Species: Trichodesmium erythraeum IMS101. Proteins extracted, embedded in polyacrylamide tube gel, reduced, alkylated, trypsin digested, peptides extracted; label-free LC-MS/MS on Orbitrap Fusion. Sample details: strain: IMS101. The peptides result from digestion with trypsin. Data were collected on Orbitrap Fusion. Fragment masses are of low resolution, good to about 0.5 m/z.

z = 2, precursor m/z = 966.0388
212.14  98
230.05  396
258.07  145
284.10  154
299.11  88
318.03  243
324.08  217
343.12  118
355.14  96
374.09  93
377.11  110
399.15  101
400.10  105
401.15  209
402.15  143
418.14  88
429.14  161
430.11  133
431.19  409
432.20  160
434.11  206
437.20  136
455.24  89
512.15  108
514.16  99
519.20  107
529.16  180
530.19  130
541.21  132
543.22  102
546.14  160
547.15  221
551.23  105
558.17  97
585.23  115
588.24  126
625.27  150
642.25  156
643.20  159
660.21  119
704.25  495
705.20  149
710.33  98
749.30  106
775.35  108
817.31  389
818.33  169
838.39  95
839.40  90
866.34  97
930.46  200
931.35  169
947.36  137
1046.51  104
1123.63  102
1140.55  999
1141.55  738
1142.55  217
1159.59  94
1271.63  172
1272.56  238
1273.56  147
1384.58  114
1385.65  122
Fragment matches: 374.09 y(3), 431.19 y(4), 546.14 y(5), 704.25 y(7), 817.31 y(8), 930.46 y(9), 1140.55 y(11), 1271.63 y(12), 1384.58 y(13), 749.30 y(14)^2, 230.05 b(2), 377.11 b(3), 434.11 b(4), 547.15 b(5), 660.21 b(6), 1385.65 b(13), 258.07 y(2)-NH3, 642.25 b(6)-H2O, 643.20 b(6)-NH3, 519.20 a(5), 529.16 b(5)-H2O or y(5)-NH3, 432.20 y(4) M+1, 705.20 y(7) M+1, 818.33 y(8) M+1, 1141.55 y(11) M+1
Best match: TQFGLLMPILLGTDGVQK
Posterior probability: 0.99
Other contenders: n/a
Elemental formula: C88H147N21O25S
Calculated monoisotopic mass: 1930.0598 Da
Explained intensity: 55%
Bonds covered: 12 of 17
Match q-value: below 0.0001
Source protein: Tyrosine--tRNA ligase (tyrS, Q119C0)
Taxon: Trichodesmium erythraeum
Order not shown by the fragments: T1-Q2, P8-I9, G12-T13, V16-K18